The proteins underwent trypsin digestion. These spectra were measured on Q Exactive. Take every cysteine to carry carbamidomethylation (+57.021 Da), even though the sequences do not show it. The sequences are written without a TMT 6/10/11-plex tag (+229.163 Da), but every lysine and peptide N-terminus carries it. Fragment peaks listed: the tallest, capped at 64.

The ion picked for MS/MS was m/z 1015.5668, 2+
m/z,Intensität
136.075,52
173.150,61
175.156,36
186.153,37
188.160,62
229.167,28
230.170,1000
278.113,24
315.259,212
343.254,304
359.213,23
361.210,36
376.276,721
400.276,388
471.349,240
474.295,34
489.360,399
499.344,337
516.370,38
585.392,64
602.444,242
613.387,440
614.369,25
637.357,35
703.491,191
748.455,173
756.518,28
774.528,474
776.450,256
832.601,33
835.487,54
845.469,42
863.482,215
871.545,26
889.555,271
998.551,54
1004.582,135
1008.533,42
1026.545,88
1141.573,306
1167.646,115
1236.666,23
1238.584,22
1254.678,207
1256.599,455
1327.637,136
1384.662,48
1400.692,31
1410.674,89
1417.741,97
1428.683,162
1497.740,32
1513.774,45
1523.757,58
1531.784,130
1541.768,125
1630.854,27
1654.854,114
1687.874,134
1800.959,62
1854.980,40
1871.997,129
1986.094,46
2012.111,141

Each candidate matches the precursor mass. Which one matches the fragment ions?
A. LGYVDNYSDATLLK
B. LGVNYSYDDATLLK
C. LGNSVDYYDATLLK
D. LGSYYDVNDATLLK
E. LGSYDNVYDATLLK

LGVNYSYDDATLLK, option B.

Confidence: 99%
Identified fragments:
- y1, 376.276
- y2, 489.360
- y3, 602.444
- y4, 703.491
- y5, 774.528
- y6, 889.555
- y7, 1004.582
- y8, 1167.646
- y9, 1254.678
- y10, 1417.741
- y11, 1531.784
- y12, 1630.854
- y13, 1687.874
- b1, 343.254
- b2, 400.276
- b3, 499.344
- b4, 613.387
- b5, 776.450
- b6, 863.482
- b7, 1026.545
- b8, 1141.573
- b9, 1256.599
- b10, 1327.637
- b11, 1428.683
- b12, 1541.768
- b13, 1654.854
- y5-H2O, 756.518
- y6-H2O, 871.545
- y9-H2O, 1236.666
- y11-H2O, 1513.774
- b6-H2O, 845.469
- b7-H2O, 1008.533
- b9-H2O, 1238.584
- b11-H2O, 1410.674
- b12-H2O, 1523.757
- a1, 315.259
- a3, 471.349
- a4, 585.392
- a5, 748.455
- a6, 835.487
- a7, 998.551
- a11, 1400.692
- int. NY, 278.113
- Y immonium, 136.075
- whole tag, 230.170